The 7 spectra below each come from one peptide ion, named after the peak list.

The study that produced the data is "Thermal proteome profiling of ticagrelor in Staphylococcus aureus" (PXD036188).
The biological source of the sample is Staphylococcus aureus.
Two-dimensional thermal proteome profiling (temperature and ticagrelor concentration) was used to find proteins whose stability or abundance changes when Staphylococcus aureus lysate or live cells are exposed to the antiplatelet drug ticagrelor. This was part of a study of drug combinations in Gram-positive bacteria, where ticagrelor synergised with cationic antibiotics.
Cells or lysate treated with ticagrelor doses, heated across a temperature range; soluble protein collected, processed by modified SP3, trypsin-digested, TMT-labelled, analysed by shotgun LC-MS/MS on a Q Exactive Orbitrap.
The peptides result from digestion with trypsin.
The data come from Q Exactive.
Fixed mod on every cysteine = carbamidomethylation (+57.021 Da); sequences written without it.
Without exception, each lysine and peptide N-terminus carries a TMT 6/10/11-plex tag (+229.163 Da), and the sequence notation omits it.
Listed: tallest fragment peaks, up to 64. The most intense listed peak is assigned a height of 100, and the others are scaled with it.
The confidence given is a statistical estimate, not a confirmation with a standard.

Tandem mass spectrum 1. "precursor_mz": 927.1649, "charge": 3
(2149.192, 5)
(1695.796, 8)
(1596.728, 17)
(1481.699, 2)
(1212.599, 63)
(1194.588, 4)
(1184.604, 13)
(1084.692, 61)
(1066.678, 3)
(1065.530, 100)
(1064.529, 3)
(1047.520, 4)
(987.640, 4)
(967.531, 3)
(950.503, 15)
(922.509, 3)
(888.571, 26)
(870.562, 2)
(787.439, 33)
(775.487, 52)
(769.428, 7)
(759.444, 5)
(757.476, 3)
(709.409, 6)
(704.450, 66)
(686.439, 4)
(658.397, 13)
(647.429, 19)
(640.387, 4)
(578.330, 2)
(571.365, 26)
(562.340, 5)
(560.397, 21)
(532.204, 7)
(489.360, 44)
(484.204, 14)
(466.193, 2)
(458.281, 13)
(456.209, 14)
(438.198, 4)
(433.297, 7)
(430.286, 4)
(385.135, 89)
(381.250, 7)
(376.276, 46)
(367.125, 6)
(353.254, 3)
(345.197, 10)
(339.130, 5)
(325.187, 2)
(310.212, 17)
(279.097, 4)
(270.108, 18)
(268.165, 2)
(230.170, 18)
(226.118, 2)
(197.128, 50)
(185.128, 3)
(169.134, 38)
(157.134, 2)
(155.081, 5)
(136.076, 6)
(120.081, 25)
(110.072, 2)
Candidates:
  DLLSEYDFPGDDVPVIAGSALK, 0.99
Mods: only the fixed ones
Chemical formula: C121[13C]8H201N25[15N]2O40
Matched intensity: 93%
Cleavages seen: 19 of 21
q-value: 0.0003
Marked peaks: 120.081 is imm(F); 136.076 is imm(Y); 155.081 is internal PG; 157.134 is internal IA-CO; 169.134 is internal VP-CO; 185.128 is internal IA; 197.128 is internal VP; 230.170 is tag ion; 270.108 is internal PGD; 279.097 is internal YD; 310.212 is internal PVI; 345.197 is b1; 376.276 is y1; 381.250 is internal PVIA; 385.135 is internal PGDD; 430.286 is a2; 458.281 is b2; 484.204 is internal PGDDV; 489.360 is y2; 560.397 is y3; 571.365 is b3; 640.387 is b4-H2O; 647.429 is y4; 658.397 is b4; 686.439 is y5-H2O; 704.450 is y5; 757.476 is y6-H2O; 759.444 is a5; 769.428 is b5-H2O; 775.487 is y6; 787.439 is b5; 870.562 is y7-H2O; 888.571 is y7; 922.509 is a6; 950.503 is b6; 987.640 is y8; 1047.520 is b7-H2O; 1065.530 is b7; 1066.678 is y9-H2O; 1084.692 is y9; 1184.604 is a8; 1194.588 is b8-H2O; 1212.599 is b8; 1481.699 is b11; 1596.728 is b12; 1695.796 is b13

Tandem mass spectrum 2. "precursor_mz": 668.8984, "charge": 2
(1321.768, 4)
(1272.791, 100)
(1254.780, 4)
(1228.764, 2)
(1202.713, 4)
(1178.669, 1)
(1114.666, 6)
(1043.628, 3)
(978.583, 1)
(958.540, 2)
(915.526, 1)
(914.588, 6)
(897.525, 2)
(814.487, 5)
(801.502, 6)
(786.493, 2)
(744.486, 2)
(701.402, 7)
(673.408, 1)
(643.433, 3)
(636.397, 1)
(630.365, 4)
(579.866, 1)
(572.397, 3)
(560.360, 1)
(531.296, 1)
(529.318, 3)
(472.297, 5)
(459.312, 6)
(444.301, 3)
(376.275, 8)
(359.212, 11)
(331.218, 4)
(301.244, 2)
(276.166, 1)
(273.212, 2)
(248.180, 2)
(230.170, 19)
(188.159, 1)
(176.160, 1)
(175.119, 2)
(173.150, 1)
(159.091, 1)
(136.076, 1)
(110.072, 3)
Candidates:
  ELGTALM(+15.99)K, 0.99
Mods: oxidation on M7
Chemical formula: C53[13C]8H107N11[15N]2O17S
Matched intensity: 41%
Cleavages seen: 7 of 7
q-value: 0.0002
Marked peaks: 230.170 is tag ion; 331.218 is a1; 359.212 is b1; 376.275 is y1; 444.301 is a2; 459.312 is y2-CH4SO; 472.297 is b2; 529.318 is b3; 572.397 is y3-CH4SO; 630.365 is b4; 636.397 is y3; 643.433 is y4-CH4SO; 673.408 is a5; 701.402 is b5; 744.486 is y5-CH4SO; 786.493 is a6; 801.502 is y6-CH4SO; 814.487 is b6; 897.525 is b7-CH4SO; 914.588 is y7-CH4SO; 978.583 is y7

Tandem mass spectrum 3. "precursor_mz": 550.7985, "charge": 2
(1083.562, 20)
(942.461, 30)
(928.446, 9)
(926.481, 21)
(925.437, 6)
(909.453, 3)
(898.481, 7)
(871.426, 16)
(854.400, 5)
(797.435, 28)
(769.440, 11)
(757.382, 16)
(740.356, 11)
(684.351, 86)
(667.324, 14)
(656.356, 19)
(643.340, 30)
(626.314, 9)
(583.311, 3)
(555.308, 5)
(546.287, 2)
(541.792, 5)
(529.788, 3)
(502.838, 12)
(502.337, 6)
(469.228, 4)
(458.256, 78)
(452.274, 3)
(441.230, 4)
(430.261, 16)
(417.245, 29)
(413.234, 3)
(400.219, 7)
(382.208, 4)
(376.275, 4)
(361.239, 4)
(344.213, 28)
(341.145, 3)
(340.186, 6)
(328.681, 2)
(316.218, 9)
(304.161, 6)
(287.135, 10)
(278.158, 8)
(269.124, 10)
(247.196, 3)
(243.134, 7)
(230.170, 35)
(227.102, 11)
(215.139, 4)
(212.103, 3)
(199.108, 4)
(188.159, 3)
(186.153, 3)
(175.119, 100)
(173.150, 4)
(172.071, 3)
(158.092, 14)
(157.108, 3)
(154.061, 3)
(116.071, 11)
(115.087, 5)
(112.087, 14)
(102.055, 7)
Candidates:
  NNPELER, 0.99
Mods: only the fixed ones
Chemical formula: C43[13C]4H78N13[15N]O16
Matched intensity: 79%
Cleavages seen: 6 of 6
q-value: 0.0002
Marked peaks: 102.055 is imm(E); 112.087 is imm(R-NH3); 157.108 is y1-H2O; 158.092 is y1-NH3; 175.119 is y1; 199.108 is internal PE-CO; 212.103 is internal NP; 215.139 is internal EL-CO; 227.102 is internal PE; 230.170 is tag ion; 243.134 is internal EL; 287.135 is y2-NH3; 304.161 is y2; 316.218 is a1; 340.186 is internal PEL; 341.145 is internal NPE; 344.213 is b1; 400.219 is y3-NH3; 417.245 is y3; 430.261 is a2; 441.230 is b2-NH3; 458.256 is b2; 469.228 is internal PELE; 541.792 is parent-H2O++; 546.287 is y4; 555.308 is b3; 626.314 is y5-NH3; 643.340 is y5; 656.356 is a4; 667.324 is b4-NH3; 684.351 is b4; 740.356 is y6-NH3; 757.382 is y6; 769.440 is a5; 797.435 is b5; 898.481 is a6; 909.453 is b6-NH3; 926.481 is b6

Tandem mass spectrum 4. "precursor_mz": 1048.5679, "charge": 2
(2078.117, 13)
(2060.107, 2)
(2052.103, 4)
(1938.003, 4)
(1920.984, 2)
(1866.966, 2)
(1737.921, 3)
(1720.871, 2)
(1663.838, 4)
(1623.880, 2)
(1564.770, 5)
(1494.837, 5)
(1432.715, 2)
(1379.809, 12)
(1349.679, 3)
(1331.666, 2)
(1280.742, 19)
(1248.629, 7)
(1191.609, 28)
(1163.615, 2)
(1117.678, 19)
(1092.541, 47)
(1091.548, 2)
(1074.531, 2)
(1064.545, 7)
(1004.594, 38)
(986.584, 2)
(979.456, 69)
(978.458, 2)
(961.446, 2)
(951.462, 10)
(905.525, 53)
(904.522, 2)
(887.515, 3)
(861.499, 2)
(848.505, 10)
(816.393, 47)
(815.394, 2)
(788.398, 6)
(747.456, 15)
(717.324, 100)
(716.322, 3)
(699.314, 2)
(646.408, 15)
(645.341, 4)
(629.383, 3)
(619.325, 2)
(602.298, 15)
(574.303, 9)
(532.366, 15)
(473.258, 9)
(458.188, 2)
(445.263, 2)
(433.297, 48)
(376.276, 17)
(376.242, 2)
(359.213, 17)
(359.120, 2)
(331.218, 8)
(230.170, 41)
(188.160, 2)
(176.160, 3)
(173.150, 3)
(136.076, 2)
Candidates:
  ENEDVYIVGTTNVGK, 0.99
Mods: only the fixed ones
Chemical formula: C86[13C]8H152N20[15N]2O31
Matched intensity: 93%
Cleavages seen: 14 of 14
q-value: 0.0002
Marked peaks: 136.076 is imm(Y); 230.170 is tag ion; 331.218 is a1; 359.120 is internal NED; 359.213 is b1; 376.276 is y1; 433.297 is y2; 445.263 is a2; 458.188 is internal NEDV; 473.258 is b2; 532.366 is y3; 574.303 is a3; 602.298 is b3; 629.383 is y4-NH3; 646.408 is y4; 699.314 is b4-H2O; 717.324 is b4; 747.456 is y5; 788.398 is a5; 816.393 is b5; 848.505 is y6; 887.515 is y7-H2O; 905.525 is y7; 951.462 is a6; 961.446 is b6-H2O; 979.456 is b6; 986.584 is y8-H2O; 1004.594 is y8; 1064.545 is a7; 1074.531 is b7-H2O; 1092.541 is b7; 1117.678 is y9; 1163.615 is a8; 1191.609 is b8; 1248.629 is b9; 1280.742 is y10; 1331.666 is b10-H2O; 1349.679 is b10; 1379.809 is y11; 1432.715 is b11-H2O; 1494.837 is y12; 1564.770 is b12; 1623.880 is y13; 1663.838 is b13; 1720.871 is b14; 1737.921 is y14

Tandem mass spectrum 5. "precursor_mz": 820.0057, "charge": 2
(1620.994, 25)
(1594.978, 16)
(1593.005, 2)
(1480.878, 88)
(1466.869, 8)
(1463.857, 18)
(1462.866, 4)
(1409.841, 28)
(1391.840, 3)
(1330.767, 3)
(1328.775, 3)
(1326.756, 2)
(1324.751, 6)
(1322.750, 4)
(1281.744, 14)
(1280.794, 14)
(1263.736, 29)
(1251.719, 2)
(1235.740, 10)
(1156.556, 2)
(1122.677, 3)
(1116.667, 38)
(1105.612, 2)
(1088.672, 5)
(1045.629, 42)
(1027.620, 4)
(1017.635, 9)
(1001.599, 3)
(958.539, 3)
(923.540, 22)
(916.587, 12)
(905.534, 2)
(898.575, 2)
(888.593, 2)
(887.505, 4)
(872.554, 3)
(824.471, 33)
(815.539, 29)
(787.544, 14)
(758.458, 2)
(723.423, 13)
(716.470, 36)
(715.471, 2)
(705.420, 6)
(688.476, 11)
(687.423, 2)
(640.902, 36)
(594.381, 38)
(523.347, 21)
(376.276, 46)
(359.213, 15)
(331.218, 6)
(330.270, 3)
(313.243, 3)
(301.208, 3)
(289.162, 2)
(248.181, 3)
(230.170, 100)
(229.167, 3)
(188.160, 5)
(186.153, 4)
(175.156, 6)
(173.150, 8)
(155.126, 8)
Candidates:
  EKVTEAFK, 0.99
Mods: only the fixed ones
Chemical formula: C67[13C]12H130N13[15N]3O20
Matched intensity: 66%
Cleavages seen: 7 of 7
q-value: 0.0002
Marked peaks: 230.170 is tag ion; 331.218 is a1; 359.213 is b1; 376.276 is y1; 523.347 is y2; 594.381 is y3; 640.902 is y7++; 687.423 is internal KVTE; 688.476 is a2; 716.470 is b2; 723.423 is y4; 787.544 is a3; 815.539 is b3; 824.471 is y5; 888.593 is a4; 898.575 is b4-H2O; 905.534 is y6-H2O; 916.587 is b4; 923.540 is y6; 1017.635 is a5; 1027.620 is b5-H2O; 1045.629 is b5; 1088.672 is a6; 1116.667 is b6; 1235.740 is a7; 1263.736 is b7; 1280.794 is y7

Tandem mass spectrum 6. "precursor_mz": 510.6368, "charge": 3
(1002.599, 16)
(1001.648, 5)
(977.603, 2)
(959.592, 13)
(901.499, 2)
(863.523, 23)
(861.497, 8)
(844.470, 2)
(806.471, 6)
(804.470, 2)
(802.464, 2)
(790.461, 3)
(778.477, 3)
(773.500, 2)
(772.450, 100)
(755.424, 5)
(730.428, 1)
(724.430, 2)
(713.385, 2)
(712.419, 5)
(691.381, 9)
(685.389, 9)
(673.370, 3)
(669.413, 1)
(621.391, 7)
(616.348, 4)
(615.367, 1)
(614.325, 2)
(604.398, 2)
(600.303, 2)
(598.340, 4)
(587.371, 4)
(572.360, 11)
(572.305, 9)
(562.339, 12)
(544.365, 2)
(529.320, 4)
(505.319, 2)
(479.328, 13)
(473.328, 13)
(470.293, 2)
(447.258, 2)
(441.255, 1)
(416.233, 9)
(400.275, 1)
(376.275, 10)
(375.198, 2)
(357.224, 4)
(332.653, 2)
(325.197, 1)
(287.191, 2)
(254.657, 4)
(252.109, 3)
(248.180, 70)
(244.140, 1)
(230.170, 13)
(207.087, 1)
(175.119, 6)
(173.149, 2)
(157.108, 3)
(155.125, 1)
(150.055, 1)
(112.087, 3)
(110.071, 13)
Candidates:
  GITAPHHNPK, 0.99
Mods: only the fixed ones
Chemical formula: C63[13C]8H114N18[15N]2O17
Matched intensity: 17%
Cleavages seen: 8 of 9
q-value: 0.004
Marked peaks: 110.071 is imm(H); 230.170 is tag ion; 287.191 is b1; 376.275 is y1; 400.275 is b2; 473.328 is y2; 544.365 is a4; 572.360 is b4; 587.371 is y3; 669.413 is b5; 724.430 is y4; 778.477 is a6; 806.471 is b6

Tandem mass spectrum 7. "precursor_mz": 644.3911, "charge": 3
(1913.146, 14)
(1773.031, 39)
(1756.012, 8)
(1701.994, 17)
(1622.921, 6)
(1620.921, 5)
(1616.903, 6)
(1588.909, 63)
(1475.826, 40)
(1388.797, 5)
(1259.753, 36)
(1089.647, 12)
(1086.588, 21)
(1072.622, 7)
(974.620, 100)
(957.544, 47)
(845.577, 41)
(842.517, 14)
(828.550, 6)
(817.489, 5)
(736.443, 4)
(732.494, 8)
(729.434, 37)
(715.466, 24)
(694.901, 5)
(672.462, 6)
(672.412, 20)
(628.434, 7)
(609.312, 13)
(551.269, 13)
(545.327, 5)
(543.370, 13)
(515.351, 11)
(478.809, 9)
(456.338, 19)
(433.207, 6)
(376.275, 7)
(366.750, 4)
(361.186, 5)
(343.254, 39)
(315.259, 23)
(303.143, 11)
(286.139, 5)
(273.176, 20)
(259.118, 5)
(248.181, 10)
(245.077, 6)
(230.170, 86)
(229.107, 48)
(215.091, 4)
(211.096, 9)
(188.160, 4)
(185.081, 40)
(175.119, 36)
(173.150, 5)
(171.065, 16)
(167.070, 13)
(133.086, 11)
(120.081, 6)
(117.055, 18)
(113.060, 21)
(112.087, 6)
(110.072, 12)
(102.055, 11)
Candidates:
  ILSEGIDELSIKR, 0.99
Mods: only the fixed ones
Chemical formula: C80[13C]8H153N19[15N]2O26
Matched intensity: 65%
Cleavages seen: 10 of 12
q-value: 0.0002
Marked peaks: 102.055 is imm(E); 112.087 is imm(R-NH3); 175.119 is y1; 230.170 is tag ion; 245.077 is internal DE; 286.139 is internal GID; 315.259 is a1; 343.254 is b1; 366.750 is y4++; 456.338 is b2; 478.809 is y6-H2O++; 515.351 is y2-NH3; 543.370 is b3; 545.327 is y7++; 628.434 is y3-NH3; 672.412 is b4; 694.901 is y10++; 715.466 is y4-NH3; 729.434 is b5; 732.494 is y4; 828.550 is y5-NH3; 842.517 is b6; 845.577 is y5; 957.544 is b7; 974.620 is y6; 1072.622 is y7-NH3; 1086.588 is b8; 1089.647 is y7; 1259.753 is y9; 1388.797 is y10; 1475.826 is y11; 1588.909 is y12